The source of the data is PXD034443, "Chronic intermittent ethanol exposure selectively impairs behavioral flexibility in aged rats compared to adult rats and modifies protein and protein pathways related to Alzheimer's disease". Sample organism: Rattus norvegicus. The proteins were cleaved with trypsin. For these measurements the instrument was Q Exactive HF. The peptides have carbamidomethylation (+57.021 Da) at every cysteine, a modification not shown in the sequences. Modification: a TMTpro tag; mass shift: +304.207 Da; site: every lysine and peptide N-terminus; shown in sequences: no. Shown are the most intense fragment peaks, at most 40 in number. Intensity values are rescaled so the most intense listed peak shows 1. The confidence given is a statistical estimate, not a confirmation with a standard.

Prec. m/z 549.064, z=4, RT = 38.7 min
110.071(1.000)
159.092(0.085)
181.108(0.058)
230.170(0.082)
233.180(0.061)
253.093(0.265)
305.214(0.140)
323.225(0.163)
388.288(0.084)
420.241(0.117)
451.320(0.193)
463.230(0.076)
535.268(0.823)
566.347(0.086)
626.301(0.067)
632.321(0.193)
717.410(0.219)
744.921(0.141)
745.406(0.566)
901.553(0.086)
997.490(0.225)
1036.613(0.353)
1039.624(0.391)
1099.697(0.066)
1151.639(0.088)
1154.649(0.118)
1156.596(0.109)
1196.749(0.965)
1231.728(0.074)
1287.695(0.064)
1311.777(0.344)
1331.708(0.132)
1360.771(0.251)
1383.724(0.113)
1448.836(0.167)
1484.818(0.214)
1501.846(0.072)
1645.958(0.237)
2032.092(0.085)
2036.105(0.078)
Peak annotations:
y1 +K 451.320
y2 +D 566.347
y4 +TK 1099.697
y5 +P 1196.749
y6 +D 1311.777
y7 +H 1448.836
b1 +D 420.241
b2 +D 535.268
b3 +P 632.321
b4 +L 745.406
b6 +HD 997.490
a4 717.410
int. HD 253.093
int. DPLH 463.230
immonium H 110.071
whole tag 305.214
Candidate peptides:
1. DDPLHDPTKDK [almost certain, 99%]
PTMs: only the fixed ones
Calculated monoisotopic mass: 2192.2259 Da
Matched intensity: 63%
Taxon: Rattus norvegicus
Observed mass: 2192.227 Da
Residues the ladder does not order: T8-K9